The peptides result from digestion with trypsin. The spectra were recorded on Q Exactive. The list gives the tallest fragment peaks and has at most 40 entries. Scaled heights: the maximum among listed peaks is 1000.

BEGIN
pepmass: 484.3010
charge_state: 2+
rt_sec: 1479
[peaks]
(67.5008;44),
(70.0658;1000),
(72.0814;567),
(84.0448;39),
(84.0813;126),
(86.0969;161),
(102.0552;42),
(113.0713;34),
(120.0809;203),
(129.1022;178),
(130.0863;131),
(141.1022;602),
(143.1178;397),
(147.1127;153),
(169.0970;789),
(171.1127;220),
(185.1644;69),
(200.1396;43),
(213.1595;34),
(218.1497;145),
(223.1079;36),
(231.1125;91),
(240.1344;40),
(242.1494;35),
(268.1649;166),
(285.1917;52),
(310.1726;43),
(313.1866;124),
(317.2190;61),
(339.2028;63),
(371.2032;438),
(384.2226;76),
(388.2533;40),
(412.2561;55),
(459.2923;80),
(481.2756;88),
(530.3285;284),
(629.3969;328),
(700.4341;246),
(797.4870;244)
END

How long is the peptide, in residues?
The peptide is 11 residues long.

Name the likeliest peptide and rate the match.
1. VAPAVAAAVAK, probability 0.99

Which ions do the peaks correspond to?
70.0658 (immonium P), 72.0814 (immonium V), 84.0813 (immonium K-NH3), 129.1022 (y1-H2O+), 130.0863 (y1-NH3+), 141.1022 (internal-AP-CO), 143.1178 (a2+), 147.1127 (y1+), 169.0970 (internal-AP), 171.1127 (b2+), 200.1396 (y2-H2O+), 218.1497 (y2+), 240.1344 (internal-APA), 242.1494 (internal-AVA), 268.1649 (b3+), 313.1866 (internal-AVAA), 317.2190 (y3+), 339.2028 (b4+), 388.2533 (y4+), 459.2923 (y5+), 481.2756 (internal-PAVAAA), 530.3285 (y6+), 629.3969 (y7+), 700.4341 (y8+), 797.4870 (y9+)

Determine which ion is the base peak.
It is immonium P at m/z 70.0658: the immonium ion of proline.